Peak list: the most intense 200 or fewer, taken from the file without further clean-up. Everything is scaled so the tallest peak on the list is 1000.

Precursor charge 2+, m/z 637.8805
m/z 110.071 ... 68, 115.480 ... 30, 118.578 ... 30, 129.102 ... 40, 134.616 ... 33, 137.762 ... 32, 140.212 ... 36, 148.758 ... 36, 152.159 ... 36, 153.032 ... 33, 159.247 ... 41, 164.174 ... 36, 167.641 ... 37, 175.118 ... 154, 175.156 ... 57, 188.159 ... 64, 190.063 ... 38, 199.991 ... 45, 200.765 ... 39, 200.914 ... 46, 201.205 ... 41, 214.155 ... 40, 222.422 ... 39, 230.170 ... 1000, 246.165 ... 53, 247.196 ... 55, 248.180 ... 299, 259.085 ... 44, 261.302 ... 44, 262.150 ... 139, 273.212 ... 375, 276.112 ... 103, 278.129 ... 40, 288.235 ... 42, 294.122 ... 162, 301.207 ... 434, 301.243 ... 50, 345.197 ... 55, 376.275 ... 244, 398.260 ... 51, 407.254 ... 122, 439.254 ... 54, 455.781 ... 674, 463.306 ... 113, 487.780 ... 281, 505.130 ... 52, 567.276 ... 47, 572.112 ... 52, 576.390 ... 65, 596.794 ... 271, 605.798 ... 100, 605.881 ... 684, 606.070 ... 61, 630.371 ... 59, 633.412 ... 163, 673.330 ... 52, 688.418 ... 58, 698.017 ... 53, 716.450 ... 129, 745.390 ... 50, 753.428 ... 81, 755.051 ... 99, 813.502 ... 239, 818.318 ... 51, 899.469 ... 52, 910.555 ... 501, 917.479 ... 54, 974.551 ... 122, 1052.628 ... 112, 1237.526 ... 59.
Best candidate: [TMT6plex]-APPM[Oxidation]GLSK[TMT6plex], very strong, 99%
Mods: a TMT 6/10/11-plex tag on the N-terminus, oxidation on M4 and a TMT 6/10/11-plex tag on K8; Formula: C51[13C]8H101N11[15N]2O15S; Theoretical neutral mass: 1273.7470 Da; Explained intensity: 60%; Bonds covered: 6 of 7; From protein: 3'-5' exoribonuclease HELZ2 (Helz2, E9QAM5); Organism: Mus musculus; Observed mass: 1273.746 Da
Peak labels:
- 376.28: y1
- 463.31: y2
- 576.39: y3
- 633.41: y4
- 439.25: y6(2+)
- 974.55: y7
- 487.78: y7(2+)
- 301.21: b1
- 398.26: b2
- 716.45: y5-64
- 813.50: y6-64
- 407.25: y6-64(2+)
- 910.56: y7-64
- 455.78: y7-64(2+)
- 273.21: a1
- 605.88: parent-64(2+)
- 230.17: tag ion

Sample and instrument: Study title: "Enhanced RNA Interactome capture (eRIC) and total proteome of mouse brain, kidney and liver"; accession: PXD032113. The sample was obtained from Mus musculus. The protease used was trypsin. Instrument for these spectra: Orbitrap Fusion Lumos.